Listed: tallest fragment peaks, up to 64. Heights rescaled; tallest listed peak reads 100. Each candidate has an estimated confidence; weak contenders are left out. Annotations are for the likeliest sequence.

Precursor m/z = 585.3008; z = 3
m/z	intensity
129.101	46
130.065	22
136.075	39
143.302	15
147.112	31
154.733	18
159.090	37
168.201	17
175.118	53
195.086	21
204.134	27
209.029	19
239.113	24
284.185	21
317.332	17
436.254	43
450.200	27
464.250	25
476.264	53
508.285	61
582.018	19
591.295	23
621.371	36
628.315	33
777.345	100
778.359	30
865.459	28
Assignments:
  175.118 y1 +R
  476.264 y4 +IGM
  591.295 y5 +D
  777.345 y7 +GE
  195.086 b2 +HG
  508.285 b5 +VTL
  621.371 b6 +I
Candidate: HGVTLIDQIGEDIGMR (confidence 0.90)
Mods: none
Molecular formula: C74H124N22O25S
Monoisotopic mass: 1752.8829 Da
Mass error: -1.3 ppm
Explained intensity: 39%
Cleavages seen: 7 of 15
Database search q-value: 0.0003
Source protein: Glycosyltransferase (NITMOv2_4084, A0A0K2GIN6)
Position in protein: 89-104
Taxon: Nitrospira moscoviensis
Precursor neutral mass: 1752.881 Da

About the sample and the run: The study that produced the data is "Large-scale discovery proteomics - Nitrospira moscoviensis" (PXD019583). The sample derives from Nitrospira moscoviensis. The sample: run type: fraction series; strain: M-1; genome: NZ_CP011801.1; material: cells; medium: NOB mineral salts medium with nitrite; setting: membrane bioreactor, steady state; extract: soluble protein fraction, high pH reversed-phase fractionated; fraction: high pH fraction 8. Digestion enzyme: trypsin. The mass spectrometer used for acquisition was Q Exactive.